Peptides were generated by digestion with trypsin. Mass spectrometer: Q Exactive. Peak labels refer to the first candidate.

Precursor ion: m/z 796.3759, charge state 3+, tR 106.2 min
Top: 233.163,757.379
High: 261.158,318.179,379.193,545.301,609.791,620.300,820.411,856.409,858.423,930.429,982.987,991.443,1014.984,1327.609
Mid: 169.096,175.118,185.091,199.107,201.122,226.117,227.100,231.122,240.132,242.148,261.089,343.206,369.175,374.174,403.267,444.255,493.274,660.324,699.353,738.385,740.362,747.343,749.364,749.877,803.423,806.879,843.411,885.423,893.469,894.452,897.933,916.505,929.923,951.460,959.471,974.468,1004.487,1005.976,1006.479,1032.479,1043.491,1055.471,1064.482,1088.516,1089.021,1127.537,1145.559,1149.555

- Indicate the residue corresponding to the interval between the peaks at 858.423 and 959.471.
  It works out to 101.048, which fits threonine (T) (residue mass 101.048).

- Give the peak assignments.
  169.096 (internal PA), 175.118 (y1), 199.107 (internal TP), 233.163 (a2), 261.158 (b2), 318.179 (b3), 343.206 (y3), 379.193 (y7++), 444.255 (y4), 545.301 (y5), 660.324 (y6), 749.364 (y14-H3PO4++), 757.379 (y7), 806.879 (y15-H3PO4++), 856.409 (y16-H3PO4++), 858.423 (y8), 929.923 (y17-H3PO4++), 930.429 (y17-H3PO4++ isotope), 959.471 (y9), 1014.984 (y19-H3PO4++), 1088.516 (y20-H3PO4++), 1089.021 (y20-H3PO4++ isotope), 1145.559 (b10-H3PO4)

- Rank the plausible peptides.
  IFGLM(+15.99)VDRQS(+79.97)QGTTPDTTPAR - 0.98

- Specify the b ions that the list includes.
  b2 and b3.

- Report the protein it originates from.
  Ankyrin 2 (ANK2, F7H4E8, Macaca mulatta), residues 3062 to 3082 (shared; other genes: 3).

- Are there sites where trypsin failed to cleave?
  After R8; 1 in total.